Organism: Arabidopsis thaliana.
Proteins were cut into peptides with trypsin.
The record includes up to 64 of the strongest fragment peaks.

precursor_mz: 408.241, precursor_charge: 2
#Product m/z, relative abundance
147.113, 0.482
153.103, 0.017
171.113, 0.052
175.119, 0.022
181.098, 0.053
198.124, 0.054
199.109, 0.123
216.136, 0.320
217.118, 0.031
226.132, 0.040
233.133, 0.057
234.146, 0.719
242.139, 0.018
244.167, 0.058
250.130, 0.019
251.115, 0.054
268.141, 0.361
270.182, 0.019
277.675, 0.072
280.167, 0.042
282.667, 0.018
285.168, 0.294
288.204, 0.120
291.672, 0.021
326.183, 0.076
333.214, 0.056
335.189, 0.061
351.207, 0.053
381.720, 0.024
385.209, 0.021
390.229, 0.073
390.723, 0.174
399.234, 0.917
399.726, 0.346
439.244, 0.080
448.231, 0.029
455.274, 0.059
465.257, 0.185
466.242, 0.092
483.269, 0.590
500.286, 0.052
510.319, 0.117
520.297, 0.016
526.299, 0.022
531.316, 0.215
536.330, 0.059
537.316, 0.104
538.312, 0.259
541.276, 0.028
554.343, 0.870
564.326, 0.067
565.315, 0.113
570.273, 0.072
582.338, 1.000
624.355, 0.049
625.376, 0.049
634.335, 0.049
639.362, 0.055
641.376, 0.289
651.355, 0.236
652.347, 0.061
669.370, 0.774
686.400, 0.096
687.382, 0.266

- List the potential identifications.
  QRPTVSK
Probability correct: 85%

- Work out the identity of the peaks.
  147.113: y1+
234.146: y2+
333.214: y3+
531.316: y5+
285.168: b2+
483.269: b4+
242.139: b4++
582.338: b5+
291.672: b5++
669.370: b6+
335.189: b6++
216.136: y2-H2O+
217.118: y2-NH3+
268.141: b2-NH3+
465.257: b4-H2O+
466.242: b4-NH3+
233.133: b4-H2O++
564.326: b5-H2O+
565.315: b5-NH3+
282.667: b5-H2O++
651.355: b6-H2O+
652.347: b6-NH3+
326.183: b6-H2O++
455.274: a4+
554.343: a5+
641.376: a6+
399.234: p-H2O++
399.726: p-NH3++
171.113: int(PT-CO)
181.098: int(PT-H2O)
199.109: int(PT)
385.209: int(PTVS)

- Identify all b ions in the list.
  b2, b4, b5 and b6.